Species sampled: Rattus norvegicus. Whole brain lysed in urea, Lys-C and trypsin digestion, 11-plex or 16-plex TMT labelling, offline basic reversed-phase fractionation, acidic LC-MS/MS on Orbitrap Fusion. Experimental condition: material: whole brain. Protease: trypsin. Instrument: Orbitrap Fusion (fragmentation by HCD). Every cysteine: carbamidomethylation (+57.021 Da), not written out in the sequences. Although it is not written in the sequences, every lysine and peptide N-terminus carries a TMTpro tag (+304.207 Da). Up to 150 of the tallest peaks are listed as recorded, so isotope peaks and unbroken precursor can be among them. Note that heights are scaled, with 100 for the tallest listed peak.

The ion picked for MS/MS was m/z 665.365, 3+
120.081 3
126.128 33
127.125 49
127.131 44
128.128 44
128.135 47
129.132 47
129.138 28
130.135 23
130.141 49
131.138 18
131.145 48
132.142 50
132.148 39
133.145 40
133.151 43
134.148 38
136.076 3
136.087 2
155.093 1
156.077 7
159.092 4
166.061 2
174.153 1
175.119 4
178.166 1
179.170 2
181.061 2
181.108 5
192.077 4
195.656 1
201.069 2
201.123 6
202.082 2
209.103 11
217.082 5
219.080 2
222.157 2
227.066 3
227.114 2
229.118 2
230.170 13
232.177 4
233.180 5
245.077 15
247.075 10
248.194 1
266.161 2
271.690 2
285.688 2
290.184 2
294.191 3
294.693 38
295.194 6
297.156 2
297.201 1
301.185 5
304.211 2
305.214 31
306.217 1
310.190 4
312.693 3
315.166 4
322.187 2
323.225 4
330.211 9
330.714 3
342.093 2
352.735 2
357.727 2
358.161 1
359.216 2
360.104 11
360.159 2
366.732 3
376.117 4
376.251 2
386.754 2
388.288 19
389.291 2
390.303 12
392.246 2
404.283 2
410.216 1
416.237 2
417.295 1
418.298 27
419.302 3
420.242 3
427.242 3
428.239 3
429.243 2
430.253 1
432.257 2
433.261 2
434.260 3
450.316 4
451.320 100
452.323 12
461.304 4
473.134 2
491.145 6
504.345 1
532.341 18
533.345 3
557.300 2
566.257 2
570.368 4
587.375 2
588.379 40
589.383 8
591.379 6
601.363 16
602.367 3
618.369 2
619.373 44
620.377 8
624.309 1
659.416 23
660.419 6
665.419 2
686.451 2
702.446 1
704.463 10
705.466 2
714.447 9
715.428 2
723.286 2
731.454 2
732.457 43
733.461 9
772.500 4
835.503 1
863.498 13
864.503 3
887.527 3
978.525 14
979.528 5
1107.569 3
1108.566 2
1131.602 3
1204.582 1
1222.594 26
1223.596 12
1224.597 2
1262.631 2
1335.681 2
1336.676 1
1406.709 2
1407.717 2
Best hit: INSLMDEDIAHK
Confidence in the match: firm, 99%
Calculated monoisotopic mass: 1993.0800 Da
Intensity explained: 88%
Cleavages seen: 11 of 11
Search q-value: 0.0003
From protein: Glutamate receptor ionotropic, delta-1 (Grid1, Q62640)
Organism: Rattus norvegicus
Observed mass: 1993.073 Da
Order not fixed by the main ion series: none
Identified fragments: y1 at 451.32, reporter at 132.14, reporter at 130.14, reporter at 127.13, reporter at 131.15, reporter at 129.13, reporter at 128.14, reporter at 128.13, reporter at 127.13, b3 at 619.37, reporter at 133.15, b4 at 732.46, reporter at 133.15, y2 at 588.38, reporter at 132.15, y2++ at 294.69, reporter at 134.15, reporter at 126.13, tag ion at 305.21, reporter at 129.14, b1 at 418.30, b8 at 1222.59, y3 at 659.42, reporter at 130.14, b2 at 532.34, reporter at 131.14, b3-H2O at 601.36, DE internal at 245.08, b6 at 978.53, b5 at 863.50, y1 isotope at 452.32, b8 isotope at 1223.60, a1 at 390.30, DED internal at 360.10, AH internal at 209.10, a4 at 704.46, MD internal at 247.08, y3++ at 330.21, b4 isotope at 733.46, b4-H2O at 714.45, y2 isotope at 589.38, b3 isotope at 620.38, SL internal at 201.12, MDED internal at 491.15, y2++ isotope at 295.19, a3 at 591.38, y3 isotope at 660.42, b6 isotope at 979.53, AH-CO internal at 181.11, DE-CO internal at 217.08, y4 at 772.50, y2-H2O at 570.37, NSL internal at 315.17, MDE internal at 376.12, b5 isotope at 864.50, b7 at 1107.57, b3-H2O isotope at 602.37, b1 isotope at 419.30, b2 isotope at 533.35, DE-H2O internal at 227.07, y3++ isotope at 330.71, y7 at 1131.60, y5 at 887.53, b8 2nd isotope at 1224.60, b9 at 1335.68, IAH internal at 322.19, b10 at 1406.71, DED-H2O internal at 342.09, b10 isotope at 1407.72, DI internal at 229.12, y8 at 1262.63, NS internal at 202.08, NSL-H2O internal at 297.16, b4-NH3 at 715.43, LMD internal at 360.16, a4 isotope at 705.47, b7 isotope at 1108.57, MD-CO internal at 219.08, y7-H2O++ at 557.30, y4++ at 386.75, a5 at 835.50, tag ion isotope at 306.22, EDI internal at 358.16, b9 isotope at 1336.68, b8-H2O at 1204.58, a2 at 504.35